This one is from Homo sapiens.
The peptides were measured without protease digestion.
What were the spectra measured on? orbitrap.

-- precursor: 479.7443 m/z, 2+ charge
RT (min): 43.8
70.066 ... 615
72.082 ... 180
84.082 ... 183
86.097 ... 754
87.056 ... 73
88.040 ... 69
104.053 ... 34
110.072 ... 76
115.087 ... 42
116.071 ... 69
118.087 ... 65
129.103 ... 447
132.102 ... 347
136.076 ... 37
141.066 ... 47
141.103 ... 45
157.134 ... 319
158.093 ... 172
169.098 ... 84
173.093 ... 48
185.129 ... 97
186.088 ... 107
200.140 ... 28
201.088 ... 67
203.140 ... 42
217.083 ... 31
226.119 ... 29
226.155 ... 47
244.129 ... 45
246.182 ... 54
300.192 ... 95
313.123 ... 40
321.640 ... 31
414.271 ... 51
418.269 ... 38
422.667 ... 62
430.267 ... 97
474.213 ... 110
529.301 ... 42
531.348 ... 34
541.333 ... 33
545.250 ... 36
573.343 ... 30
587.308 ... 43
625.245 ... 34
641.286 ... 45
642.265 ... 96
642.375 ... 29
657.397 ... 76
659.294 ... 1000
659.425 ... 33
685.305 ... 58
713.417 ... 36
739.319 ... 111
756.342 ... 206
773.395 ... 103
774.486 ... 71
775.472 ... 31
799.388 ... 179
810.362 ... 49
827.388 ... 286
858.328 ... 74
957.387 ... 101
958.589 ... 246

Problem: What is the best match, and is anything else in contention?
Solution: NAMRADPAL
Certainty: 0.98

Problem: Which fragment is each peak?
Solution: {"y(1)": 132.102, "y(2)": 203.140, "y(3)": 300.192, "y(7)": 773.395, "b(2)": 186.088, "b(6)": 659.294, "b(7)": 756.342, "b(8)": 827.388, "y(2)-H2O": 185.129, "b(6)-H2O": 641.286, "b(6)-NH3": 642.265, "b(6)-NH3 2+": 321.640, "b(7)-NH3": 739.319, "b(8)-NH3": 810.362, "a(1)": 87.056, "a(2)": 158.093, "a(8)": 799.388, "internal PA-CO": 141.103, "internal PA": 169.098, "internal MRAD": 474.213, "immonium P": 70.066, "immonium L/I": 86.097, "immonium D": 88.040, "immonium M": 104.053}

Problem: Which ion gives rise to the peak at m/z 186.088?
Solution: m/z 186.088: b(2), the first 2 residues (NA), charge 1+.

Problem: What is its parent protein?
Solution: Chromodomain-helicase-DNA-binding protein 6 (CHD6, Q8TD26), residues 1298 to 1306.